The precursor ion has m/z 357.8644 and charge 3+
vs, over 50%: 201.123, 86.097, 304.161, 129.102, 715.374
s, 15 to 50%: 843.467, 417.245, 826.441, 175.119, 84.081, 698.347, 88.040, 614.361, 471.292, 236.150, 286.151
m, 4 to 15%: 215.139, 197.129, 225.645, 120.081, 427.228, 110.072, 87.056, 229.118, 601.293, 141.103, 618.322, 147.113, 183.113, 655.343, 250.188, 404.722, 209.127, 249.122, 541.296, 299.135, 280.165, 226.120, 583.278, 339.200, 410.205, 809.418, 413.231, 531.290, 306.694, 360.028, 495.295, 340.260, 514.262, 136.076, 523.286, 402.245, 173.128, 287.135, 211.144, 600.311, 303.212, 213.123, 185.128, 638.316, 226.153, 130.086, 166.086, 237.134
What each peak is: y1 +R at 175.119 | y2 +E at 304.161 | y3 +I at 417.245 | y3^2 at 209.127 | y4 +N at 531.290 | y5 +S at 618.322 | y6 +P at 715.374 | y7 +K at 843.467 | b2 +DL at 229.118 | b5 +KPS at 541.296 | b6 +N at 655.343 | y2-H2O at 286.151 | y2-NH3 at 287.135 | y4-NH3 at 514.262 | y5-H2O at 600.311 | y5-NH3 at 601.293 | y6-NH3 at 698.347 | y7-NH3 at 826.441 | y7-H2O^2 at 413.231 | b3-H2O at 339.200 | b5-H2O at 523.286 | b6-NH3 at 638.316 | a1 at 88.040 | a2 at 201.123 | int. KP at 226.153 | int. PSN at 299.135 | int. KPSN at 427.228 | immonium K-NH3 at 84.081 | immonium L/I at 86.097 | immonium N at 87.056
Best hit: DLKPSNIER 0.99
PTMs: none
Molecular formula: C45H78N14O16
Calculated monoisotopic mass: 1070.5720 Da
Order not fixed by the main ion series: D1-L2

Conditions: The material is from Arabidopsis thaliana. Protein digestion was performed with trypsin. Instrument for these spectra: Q Exactive HF. Fragments with a clear isotope pattern were recalculated as singly charged ions.